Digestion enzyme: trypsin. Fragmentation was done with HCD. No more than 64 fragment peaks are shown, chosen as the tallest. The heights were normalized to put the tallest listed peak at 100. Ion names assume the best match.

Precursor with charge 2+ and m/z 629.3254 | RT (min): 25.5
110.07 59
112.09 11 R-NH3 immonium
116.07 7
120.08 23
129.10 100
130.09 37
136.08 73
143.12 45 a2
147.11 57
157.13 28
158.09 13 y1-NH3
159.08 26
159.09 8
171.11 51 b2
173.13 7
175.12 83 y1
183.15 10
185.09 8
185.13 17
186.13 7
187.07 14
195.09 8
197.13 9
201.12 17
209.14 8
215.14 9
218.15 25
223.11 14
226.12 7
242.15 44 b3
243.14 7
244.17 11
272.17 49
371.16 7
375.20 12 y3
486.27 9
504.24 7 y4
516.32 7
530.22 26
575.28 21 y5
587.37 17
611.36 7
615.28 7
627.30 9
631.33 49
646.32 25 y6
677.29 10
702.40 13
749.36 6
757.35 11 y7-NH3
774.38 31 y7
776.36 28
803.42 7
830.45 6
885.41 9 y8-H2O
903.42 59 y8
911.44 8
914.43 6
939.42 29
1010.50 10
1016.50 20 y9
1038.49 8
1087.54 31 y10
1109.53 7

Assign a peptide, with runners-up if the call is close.
AVAIEQAAEAER
Match probability: 99%

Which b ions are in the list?
b2 and b3.

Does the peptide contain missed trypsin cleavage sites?
None were missed.